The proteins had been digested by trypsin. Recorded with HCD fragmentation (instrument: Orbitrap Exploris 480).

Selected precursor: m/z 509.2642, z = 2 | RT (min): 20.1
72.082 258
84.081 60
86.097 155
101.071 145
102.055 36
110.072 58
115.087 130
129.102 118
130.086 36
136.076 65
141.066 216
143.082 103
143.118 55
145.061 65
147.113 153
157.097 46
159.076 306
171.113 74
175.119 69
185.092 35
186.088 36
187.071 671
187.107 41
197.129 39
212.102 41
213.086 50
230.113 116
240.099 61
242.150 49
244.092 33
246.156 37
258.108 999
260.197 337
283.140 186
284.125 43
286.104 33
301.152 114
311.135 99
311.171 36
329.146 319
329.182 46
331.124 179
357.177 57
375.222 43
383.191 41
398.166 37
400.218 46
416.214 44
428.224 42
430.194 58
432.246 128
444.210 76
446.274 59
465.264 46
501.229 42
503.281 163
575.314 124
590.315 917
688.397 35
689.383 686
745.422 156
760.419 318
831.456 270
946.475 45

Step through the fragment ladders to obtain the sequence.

Neutral mass 1016.514 Da (precursor m/z 509.2642, 2+).

The y ladder begins at 19.018 (water plus a proton) and is read from the C-terminus:
y1 147.113: +128.095 = K
y2 260.197: +113.084 = L/I
y3 375.222: +115.025 = D
y4 432.246: +57.024 = G
y5 503.281: +71.035 = A
y6 590.315: +87.034 = S
y7 689.383: +99.068 = V
y8 760.419: +71.036 = A
y9 831.456: +71.037 = A
y10 946.475: +115.019 = D
The gap from the last y ion to the whole peptide (MH+) is 71.05, which corresponds to A

b ions, from the N-terminus, starting at a proton (1.007):
b? 187.071: +186.064 = perhaps W, or A + D, or E + G (order unknown)
b? 258.108: +71.037 = A
b? 329.146: +71.038 = A

The assignment is ADAAVSAGDIK, and calculation gives its mass as 1016.514 Da. Note that the steps do not separate L from I.

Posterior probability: 99%
Fragment matches:
mz,ion
72.082,imm(V)
84.081,imm(K-NH3)
86.097,imm(L/I)
115.087,int. AA-CO
129.102,y1-H2O
130.086,y1-NH3
143.082,int. AA
143.118,int. AV-CO
147.113,y1
159.076,a2
171.113,int. AV
187.071,b2
187.107,int. VS
230.113,a3
240.099,b3-H2O
242.150,int. AAV
244.092,int. AGD
258.108,b3
260.197,y2
301.152,a4
311.135,b4-H2O
329.146,b4
329.182,int. AAVS
331.124,int. SAGD
357.177,int. DAAV
375.222,y3
432.246,y4
503.281,y5
590.315,y6
689.383,y7
760.419,y8
831.456,y9
946.475,y10